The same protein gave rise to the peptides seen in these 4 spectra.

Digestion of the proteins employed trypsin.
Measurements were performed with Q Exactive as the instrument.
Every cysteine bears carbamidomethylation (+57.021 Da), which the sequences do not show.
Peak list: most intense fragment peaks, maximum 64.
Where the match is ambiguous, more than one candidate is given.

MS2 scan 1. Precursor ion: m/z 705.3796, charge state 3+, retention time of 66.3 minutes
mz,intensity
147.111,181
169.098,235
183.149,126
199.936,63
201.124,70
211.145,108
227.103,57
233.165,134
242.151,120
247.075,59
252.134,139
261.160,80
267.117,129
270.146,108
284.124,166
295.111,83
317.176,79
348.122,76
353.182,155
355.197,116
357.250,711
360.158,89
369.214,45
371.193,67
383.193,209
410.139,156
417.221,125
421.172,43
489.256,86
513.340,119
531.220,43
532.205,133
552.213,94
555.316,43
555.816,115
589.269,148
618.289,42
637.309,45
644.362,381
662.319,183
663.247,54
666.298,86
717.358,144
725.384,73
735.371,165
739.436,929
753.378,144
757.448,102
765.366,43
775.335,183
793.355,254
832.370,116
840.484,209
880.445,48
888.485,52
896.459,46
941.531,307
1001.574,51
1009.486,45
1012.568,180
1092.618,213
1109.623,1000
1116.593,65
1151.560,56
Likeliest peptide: LQGFTDMIVPATTPEGVPIK [0.99]
Fragment matches:
mz,ion
1109.623,y11
739.436,y7
357.250,y3
941.531,y9
793.355,b7
169.098,int. PA
840.484,y8
383.193,int. PEGV
662.319,b6
147.111,y1
1012.568,y10
284.124,int. PEG
252.134,int. PAT-H2O
183.149,int. PI-CO
242.151,b2
513.340,y5
211.145,int. PI
270.146,int. PAT
360.158,int. DMI
348.122,int. TDM
371.193,int. PATT
247.075,int. DM
227.103,int. PE
369.214,int. VPAT
765.366,a7
555.316,y11²⁺
421.172,int. GFTD
Likely also present: M[Oxidation]FDIMLPADITK (2+), giving b2 295.111, b3 410.139, y6 644.362, y7 757.448, y8 888.485, y9 1001.574, y10 1116.593

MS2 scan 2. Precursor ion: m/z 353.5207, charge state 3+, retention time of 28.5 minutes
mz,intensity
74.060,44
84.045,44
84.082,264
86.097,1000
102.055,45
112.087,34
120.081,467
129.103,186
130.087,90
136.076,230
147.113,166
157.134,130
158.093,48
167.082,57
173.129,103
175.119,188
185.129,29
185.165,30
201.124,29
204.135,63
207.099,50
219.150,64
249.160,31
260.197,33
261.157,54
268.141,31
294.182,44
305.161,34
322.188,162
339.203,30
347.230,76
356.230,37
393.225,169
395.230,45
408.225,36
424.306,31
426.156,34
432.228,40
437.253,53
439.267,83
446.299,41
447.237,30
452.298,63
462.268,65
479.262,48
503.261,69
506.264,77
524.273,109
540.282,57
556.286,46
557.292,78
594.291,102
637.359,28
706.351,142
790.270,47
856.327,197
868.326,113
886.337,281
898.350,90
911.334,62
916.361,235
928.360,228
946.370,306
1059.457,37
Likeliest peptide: KINM[Oxidation]YAFR [0.99]
Fragment matches:
mz,ion
86.097,immonium L/I
120.081,immonium F
84.082,immonium K-NH3
136.076,immonium Y
175.119,y1
393.225,y3
322.188,y2
439.267,b4-CH4SO
503.261,b4
158.093,y1-NH3
556.286,y4
356.230,b3
112.087,immonium R-NH3
305.161,y2-NH3
339.203,b3-NH3

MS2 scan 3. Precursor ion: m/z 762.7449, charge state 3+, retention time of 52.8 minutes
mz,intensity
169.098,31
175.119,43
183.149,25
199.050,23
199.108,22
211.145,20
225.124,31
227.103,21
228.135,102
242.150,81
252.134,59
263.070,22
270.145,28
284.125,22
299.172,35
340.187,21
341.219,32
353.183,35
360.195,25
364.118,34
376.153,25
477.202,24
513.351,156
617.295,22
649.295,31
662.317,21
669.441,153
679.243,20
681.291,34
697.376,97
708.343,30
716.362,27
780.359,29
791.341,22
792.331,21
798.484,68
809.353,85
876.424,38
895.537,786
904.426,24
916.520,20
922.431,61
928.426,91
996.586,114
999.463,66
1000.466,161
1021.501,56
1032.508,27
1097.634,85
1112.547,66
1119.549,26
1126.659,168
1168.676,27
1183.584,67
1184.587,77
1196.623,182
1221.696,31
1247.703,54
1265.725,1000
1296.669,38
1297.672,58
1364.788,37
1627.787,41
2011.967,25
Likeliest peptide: LQGFTDM[Oxidation]IVPATTPEGVPIKR [0.99]
Fragment matches:
mz,ion
1265.725,y12
895.537,y8
513.351,y4
669.441,y6
996.586,y9
809.353,b7
1097.634,y10
242.150,b2
798.484,y7
922.431,b8
252.134,int. PAT-H2O
1021.501,b9
1247.703,y12-H2O
175.119,y1
1364.788,y13
299.172,b3
364.118,int. TDM[Oxidation]
225.124,b2-NH3
169.098,int. PA
270.145,int. PAT
1168.676,y11
360.195,int. M[Oxidation]IV
183.149,int. PI-CO
376.153,int. DM[Oxidation]I
477.202,int. TDM[Oxidation]I
904.426,b8-H2O
284.125,int. PEG
199.108,int. TP
791.341,b7-H2O
263.070,int. DM[Oxidation]
792.331,b7-NH3
227.103,int. PE
662.317,b6
211.145,int. PI

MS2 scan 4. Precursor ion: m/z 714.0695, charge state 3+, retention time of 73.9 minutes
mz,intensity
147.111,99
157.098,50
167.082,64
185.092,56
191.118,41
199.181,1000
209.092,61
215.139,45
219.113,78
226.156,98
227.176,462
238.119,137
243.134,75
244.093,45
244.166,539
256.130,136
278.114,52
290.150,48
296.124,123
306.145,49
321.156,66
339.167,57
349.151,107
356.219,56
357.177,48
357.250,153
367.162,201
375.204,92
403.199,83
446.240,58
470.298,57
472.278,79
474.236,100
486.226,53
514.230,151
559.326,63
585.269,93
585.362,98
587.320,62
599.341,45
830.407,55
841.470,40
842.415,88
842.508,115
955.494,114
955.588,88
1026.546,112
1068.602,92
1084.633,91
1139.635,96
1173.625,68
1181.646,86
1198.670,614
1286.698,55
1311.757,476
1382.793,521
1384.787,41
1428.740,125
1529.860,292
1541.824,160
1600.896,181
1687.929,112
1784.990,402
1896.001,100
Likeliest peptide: IIEPSAFALNELEKLDLPK [0.99]
Fragment matches:
mz,ion
199.181,a2
1198.670,y10
244.166,y2
1382.793,y12
1311.757,y11
227.176,b2
1784.990,y16
1529.860,y13
1600.896,y14
357.250,y3
238.119,int. PSA-H2O
256.130,int. PSA
842.508,y7
1687.929,y15
474.236,int. PSAFA
1896.001,y17-H2O
147.111,y1
226.156,y2-H2O
585.362,y5
1084.633,y9
955.588,y8
1181.646,y10-NH3
403.199,int. PSAF
472.278,y4
219.113,int. AF
243.134,int. IE
167.082,int. PS-H2O
587.320,int. PSAFAL
446.240,int. FALN
470.298,int. KLDL
339.167,int. LNE-H2O
356.219,b3
185.092,int. PS
157.098,int. PS-CO
306.145,int. SAF
357.177,int. LNE
290.150,int. AFA
215.139,int. IE-CO
244.093,int. NE
191.118,int. AF-CO

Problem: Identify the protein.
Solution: Leucine-rich repeat domain-containing protein (FUT82_03380, A0A0B7GWD2, Treponema phagedenis).

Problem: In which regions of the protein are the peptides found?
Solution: LQGFTDMIVPATTPEGVPIK (31-50), LQGFTDMIVPATTPEGVPIKR (31-51), IIEPSAFALNELEKLDLPK (117-135), KINMYAFR (161-168).

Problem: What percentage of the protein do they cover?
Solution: 48 of the 196 residues, or 24%.